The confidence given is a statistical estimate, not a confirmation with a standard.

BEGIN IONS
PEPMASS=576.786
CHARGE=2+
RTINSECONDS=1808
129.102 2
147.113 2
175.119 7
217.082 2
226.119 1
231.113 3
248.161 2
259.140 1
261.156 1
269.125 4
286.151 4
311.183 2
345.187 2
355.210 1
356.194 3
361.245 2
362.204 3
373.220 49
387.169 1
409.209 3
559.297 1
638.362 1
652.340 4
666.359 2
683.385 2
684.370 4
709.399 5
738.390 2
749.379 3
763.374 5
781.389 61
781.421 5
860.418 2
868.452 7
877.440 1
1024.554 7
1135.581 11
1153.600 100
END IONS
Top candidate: QFQSNSVTNK
Assignment confidence: 0.90
Matched intensity: 5%
Backbone bonds with an ion: 5 of 9
Neutral mass: 1151.557 Da
Order taken from the database: Q1-F2, S4-V7
What each peak is:
- 749.379: y7
- 362.204: y3
- 129.102: y1-H2O
- 147.113: y1
- 860.418: y8-NH3
- 387.169: b3-NH3
- 261.156: y2
- 877.440: y8

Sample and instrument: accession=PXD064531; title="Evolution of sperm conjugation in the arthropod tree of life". Sample details: organism: Cuerna striata; material: spermatostyles (pooled from several males); extract: SDS-PAGE gel slice, in-gel tryptic digest; fraction: gel slice 2. Enzyme used for proteolysis: trypsin. Spectra were acquired on Orbitrap Fusion Lumos.